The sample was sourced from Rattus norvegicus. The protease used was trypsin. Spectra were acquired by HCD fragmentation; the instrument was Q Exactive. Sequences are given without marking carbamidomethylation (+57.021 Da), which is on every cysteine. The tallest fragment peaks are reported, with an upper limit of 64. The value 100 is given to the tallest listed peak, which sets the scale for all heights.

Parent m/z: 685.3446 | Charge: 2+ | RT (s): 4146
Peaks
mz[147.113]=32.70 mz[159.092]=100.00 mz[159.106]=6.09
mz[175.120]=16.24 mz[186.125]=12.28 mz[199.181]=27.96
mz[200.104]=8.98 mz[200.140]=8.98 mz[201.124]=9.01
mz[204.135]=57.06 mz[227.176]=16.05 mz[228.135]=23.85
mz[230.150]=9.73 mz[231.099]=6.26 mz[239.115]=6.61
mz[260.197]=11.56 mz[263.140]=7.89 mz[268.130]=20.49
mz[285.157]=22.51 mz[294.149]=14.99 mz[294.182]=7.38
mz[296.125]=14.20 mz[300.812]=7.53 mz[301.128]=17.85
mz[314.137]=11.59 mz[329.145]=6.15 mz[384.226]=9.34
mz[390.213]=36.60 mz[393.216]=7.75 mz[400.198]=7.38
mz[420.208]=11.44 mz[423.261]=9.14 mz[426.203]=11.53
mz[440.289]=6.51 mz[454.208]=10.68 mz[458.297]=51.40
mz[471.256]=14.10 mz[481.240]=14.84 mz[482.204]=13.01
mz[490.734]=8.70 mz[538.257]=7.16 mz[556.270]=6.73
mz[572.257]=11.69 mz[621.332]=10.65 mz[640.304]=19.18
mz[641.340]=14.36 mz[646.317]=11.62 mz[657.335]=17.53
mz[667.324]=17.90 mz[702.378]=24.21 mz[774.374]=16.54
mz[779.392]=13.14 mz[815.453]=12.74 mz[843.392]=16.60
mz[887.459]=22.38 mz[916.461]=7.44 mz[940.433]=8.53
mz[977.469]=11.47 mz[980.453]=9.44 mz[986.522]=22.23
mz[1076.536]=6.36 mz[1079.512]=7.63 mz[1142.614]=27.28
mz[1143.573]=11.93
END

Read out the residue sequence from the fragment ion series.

The 2+ precursor at m/z 685.3446 corresponds to a neutral mass of 1368.675 Da.

y ions in order from the C-terminus, measured from water plus a proton (19.018):
y1 147.113: +128.095 = K
y2 294.149: +147.036 = M(+15.99)
y3 393.216: +99.067 = V
y ion 843.392: +450.176 = residues not identified by this step
y ion 980.453: +137.061 = H
What is left from the last y ion to MH+: 389.23 = residues not identified by this step

From the N-terminus, the b series, with one proton (1.007) as its origin:
b2 227.176: +226.169 = tentatively L/I + L/I
b ion 977.469: +750.293 = residues not identified by this step
b ion 1076.536: +99.067 = V
Gap from the last b ion to MH+ - H2O: 275.14 = a gap that may be F + Q, or K + M(+15.99) (this step gives no order)

Between the cleavages of b 227.176 and y 980.453, by the precursor mass: 163.06 = Y

These steps get as far as [226.169]YH[450.176]VM[Oxidation]K, leaving the gaps open.

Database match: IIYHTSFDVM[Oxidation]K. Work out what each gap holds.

The gap of 226.169 is II, calculated 226.168.
The gap of 450.176 is TSFD, calculated 450.175.
Whole peptide: calculated 1368.675 Da, measured 1368.675.

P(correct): 99%
Peak assignments: y1 147.113; a2 199.181; y7 843.392; b2 227.176; y2 294.149; y7-CH4SO 779.392; y9(2+) 572.257; b8 977.469; y2-CH4SO 230.150; y8 980.453; y8(2+) 490.734; y3 393.216; y9-CH4SO 1079.512; b9 1076.536
Probable co-eluting peptide: VQGVVLQGGEEVR (2+), giving y1 175.120; b2 228.135; b3 285.157; b4 384.226; y6 646.317; y7 774.374; y8 887.459; y9 986.522; y11 1142.614